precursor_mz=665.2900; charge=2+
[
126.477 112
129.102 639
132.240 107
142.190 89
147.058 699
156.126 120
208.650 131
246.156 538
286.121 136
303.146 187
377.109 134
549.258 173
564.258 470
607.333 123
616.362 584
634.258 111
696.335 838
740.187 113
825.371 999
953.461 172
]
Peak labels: 246.156 [y2]; 303.146 [C(pam)K internal]; 377.109 [b3]; 549.258 [y5]; 564.258 [y9^2]; 634.258 [b5]; 696.335 [y6]; 825.371 [y7]; 953.461 [y8]
Putative peptide: SDC(pam)KEFSSEAR
Confidence: fairly high, 90%
Formula: C53H84N16O22S; Monoisotopic mass: 1328.5667 Da; Intensity explained: 56%; Species: Homo sapiens; Stretches of unproven order: S1-D2, S7-E9, A10-R11

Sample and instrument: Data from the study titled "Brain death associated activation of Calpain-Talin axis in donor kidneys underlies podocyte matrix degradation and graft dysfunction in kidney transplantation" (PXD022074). Taxonomy: Homo sapiens. Conditions of this sample: run type: fraction series; material: kidney cortex biopsy, pooled; fraction: gel slice 10. Digestion enzyme: trypsin. MS used: Q Exactive HF.